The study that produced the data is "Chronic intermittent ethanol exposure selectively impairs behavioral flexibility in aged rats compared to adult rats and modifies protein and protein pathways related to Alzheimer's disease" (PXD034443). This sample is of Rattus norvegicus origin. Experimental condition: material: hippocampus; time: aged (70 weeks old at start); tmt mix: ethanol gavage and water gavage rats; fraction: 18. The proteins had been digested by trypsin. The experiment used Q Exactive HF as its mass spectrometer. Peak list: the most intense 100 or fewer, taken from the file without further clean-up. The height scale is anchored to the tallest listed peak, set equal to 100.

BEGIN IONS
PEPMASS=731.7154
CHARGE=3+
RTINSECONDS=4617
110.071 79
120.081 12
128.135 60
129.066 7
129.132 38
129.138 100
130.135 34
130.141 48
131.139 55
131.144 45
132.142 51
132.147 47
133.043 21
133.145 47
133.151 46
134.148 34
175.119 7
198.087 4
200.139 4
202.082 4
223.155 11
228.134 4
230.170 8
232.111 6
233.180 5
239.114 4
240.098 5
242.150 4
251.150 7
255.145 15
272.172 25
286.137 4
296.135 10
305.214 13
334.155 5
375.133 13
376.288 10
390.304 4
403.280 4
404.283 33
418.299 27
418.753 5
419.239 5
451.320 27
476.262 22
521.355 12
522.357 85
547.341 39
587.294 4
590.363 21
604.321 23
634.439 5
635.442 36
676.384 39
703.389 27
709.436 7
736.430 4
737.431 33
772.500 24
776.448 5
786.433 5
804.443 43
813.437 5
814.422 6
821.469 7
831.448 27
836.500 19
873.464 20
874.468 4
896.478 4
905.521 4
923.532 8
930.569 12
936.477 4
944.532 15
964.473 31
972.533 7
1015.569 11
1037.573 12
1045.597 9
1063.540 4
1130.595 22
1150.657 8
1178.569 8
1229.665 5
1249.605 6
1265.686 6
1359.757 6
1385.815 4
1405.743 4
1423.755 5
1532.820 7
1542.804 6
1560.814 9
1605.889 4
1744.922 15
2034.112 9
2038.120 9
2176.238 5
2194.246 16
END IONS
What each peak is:
y1	175.119
y2	272.172
y3	419.239
y4	476.262
y5	604.321
y6	703.389
y7	831.448
y8	944.532
y9	1015.569
y10	1130.595
y11	1229.665
b1	418.299
b2	547.341
b3	676.384
b4	804.443
b5	964.473
b6	1063.540
b7	1178.569
b8	1249.605
y2-NH3	255.145
y5-NH3	587.294
y7-NH3	814.422
b4-H2O	786.433
a1	390.304
a4	776.448
a5	936.477
internal-VDA	286.137
internal-C[Carbamidomethyl]VD	375.133
F immonium	120.081
C(cam) immonium	133.043
whole tag	305.214
reporter ion	128.135
reporter ion	129.132
reporter ion	129.138
reporter ion	130.135
reporter ion	130.141
reporter ion	131.139
reporter ion	131.144
reporter ion	132.142
reporter ion	132.147
reporter ion	133.145
reporter ion	133.151
reporter ion	134.148
Candidate: [TMTpro]-LEEQC[Carbamidomethyl]VDALQVQGFPR - confident, 99%
Molecular formula: C89[13C]7H154N24[15N]2O30S
Monoisotopic mass: 2192.1220 Da
Precursor mass error: +1.1 ppm
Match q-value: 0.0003
From protein: 5-oxoprolinase (Oplah, P97608)
Location: 554-569
Stretches of unproven order: none
Likely also present: [TMTpro]-VWFVSNIDGTHIAK[TMTpro] (3+, m/z 732.42): y1 451.320, y2 522.357, b2 590.363, y3 635.442, b3 737.431, y4 772.500, b4 836.500, b5 923.532, y6 930.569, b6 1037.573, y7 1045.597, b7 1150.657, b8 1265.686, y10 1359.757, b10 1423.755, b11 1560.814, y12 1605.889